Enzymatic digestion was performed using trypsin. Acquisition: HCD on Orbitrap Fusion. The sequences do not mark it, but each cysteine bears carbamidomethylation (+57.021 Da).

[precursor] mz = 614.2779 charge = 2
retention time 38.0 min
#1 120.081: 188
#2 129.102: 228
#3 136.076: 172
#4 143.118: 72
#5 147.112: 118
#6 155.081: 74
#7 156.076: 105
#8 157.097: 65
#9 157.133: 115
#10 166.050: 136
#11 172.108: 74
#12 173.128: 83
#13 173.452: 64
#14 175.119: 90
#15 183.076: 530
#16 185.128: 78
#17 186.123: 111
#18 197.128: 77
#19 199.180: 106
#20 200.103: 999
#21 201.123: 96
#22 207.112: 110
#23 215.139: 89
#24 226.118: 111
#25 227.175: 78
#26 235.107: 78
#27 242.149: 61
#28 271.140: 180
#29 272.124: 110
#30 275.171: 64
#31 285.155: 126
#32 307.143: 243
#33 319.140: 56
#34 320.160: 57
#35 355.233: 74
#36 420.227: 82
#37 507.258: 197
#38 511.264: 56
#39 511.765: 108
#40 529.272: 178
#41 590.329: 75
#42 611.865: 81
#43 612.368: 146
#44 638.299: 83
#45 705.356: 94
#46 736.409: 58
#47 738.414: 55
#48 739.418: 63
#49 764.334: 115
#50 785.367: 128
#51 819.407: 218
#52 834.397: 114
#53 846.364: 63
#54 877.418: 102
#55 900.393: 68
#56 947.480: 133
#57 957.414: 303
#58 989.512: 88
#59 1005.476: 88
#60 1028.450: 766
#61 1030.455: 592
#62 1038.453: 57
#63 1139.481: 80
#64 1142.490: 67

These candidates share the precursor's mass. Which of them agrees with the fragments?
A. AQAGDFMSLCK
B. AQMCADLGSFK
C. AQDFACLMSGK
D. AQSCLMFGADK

A; AQAGDFMSLCK. Matched b and y ions: 11 for A, 3 for B, 3 for C and 3 for D.

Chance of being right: 0.99
Marked peaks: {"120.081": "F immonium", "129.102": "y1-H2O", "147.112": "y1", "172.108": "a2", "173.128": "internal SL-CO", "183.076": "b2-NH3", "200.103": "b2", "201.123": "internal SL", "271.140": "b3", "307.143": "y2", "420.227": "y3", "507.258": "y4", "638.299": "y5", "785.367": "y6", "900.393": "y7", "957.414": "y8", "1028.450": "y9", "1139.481": "y10-NH3"}